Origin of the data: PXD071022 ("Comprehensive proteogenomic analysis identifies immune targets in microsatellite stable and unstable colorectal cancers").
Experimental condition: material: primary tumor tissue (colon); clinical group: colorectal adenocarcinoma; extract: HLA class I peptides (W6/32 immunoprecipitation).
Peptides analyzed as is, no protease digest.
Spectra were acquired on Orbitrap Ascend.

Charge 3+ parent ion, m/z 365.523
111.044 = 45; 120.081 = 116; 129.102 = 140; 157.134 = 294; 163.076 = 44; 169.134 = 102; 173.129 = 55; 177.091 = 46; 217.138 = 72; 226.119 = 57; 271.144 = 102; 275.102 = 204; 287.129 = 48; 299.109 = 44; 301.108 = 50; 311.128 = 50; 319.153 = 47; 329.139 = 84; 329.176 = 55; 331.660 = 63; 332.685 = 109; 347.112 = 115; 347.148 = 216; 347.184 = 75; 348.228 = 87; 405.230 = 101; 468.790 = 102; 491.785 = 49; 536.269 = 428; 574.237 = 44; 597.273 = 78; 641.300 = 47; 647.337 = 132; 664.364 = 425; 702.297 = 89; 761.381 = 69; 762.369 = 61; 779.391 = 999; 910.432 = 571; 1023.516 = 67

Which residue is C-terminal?
Methionine, symbol M.

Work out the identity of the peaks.
  157.134 a2
  271.144 b5-H2O(2+)
  332.685 y5(2+)
  405.230 y3
  536.269 y4
  647.337 y5-NH3
  664.364 y5
  761.381 y6-H2O
  762.369 y6-NH3
  779.391 y6
  910.432 y7
  1023.516 y8

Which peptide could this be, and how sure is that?
AIMDKMRVM
Assignment confidence: 0.99